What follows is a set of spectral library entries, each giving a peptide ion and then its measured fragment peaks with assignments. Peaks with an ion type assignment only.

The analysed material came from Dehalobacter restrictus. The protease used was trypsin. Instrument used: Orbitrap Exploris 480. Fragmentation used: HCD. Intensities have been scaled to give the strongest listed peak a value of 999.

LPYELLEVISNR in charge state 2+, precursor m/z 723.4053
136.076 274 Y immonium
158.093 18 y(1)-17
175.119 95 y(1)
183.149 331 a(2)
199.181 17 int LL-28
211.144 340 b(2)
227.176 20 int LL
233.129 483 int PY-28
243.134 75 int EL
261.124 380 int PY
265.119 60 int YE-28
272.135 20 y(2)-17
289.162 47 y(2)
293.114 149 int YE
342.202 33 int LEV
356.196 19 b(3)-18
356.221 35 int ELL
359.167 57 y(3)-17
374.207 89 b(3)
376.194 233 y(3)
390.166 658 int PYE
406.197 75 int YEL
455.287 30 int LLEV
472.249 26 y(4)-17
475.255 156 a(4)
485.241 21 b(4)-18
489.278 317 y(4)
503.250 632 b(4)
570.331 19 y(5)-18
571.316 27 y(5)-17
588.344 586 y(5)
598.324 21 b(5)-18
616.333 212 b(5)
657.855 34 y(11)-18^2+
658.356 34 y(11)-18^2+ M+1
666.861 201 y(11)^2+
699.378 55 y(6)-18
700.356 29 y(6)-17
701.426 31 a(6)
714.894 21 precursor-17^2+
717.388 905 y(6)
729.420 28 b(6)
745.375 102 int PYELLE
813.447 29 y(7)-17
830.472 999 y(7)
858.459 35 b(7)
925.547 18 y(8)-18
926.536 23 y(8)-17
943.556 811 y(8)
957.532 35 b(8)
1054.587 84 y(9)-18
1072.599 793 y(9)
1217.654 20 y(10)-18
1218.650 27 y(10)-18 M+1
1235.663 848 y(10)
1332.715 161 y(11)
Probability correct: 99%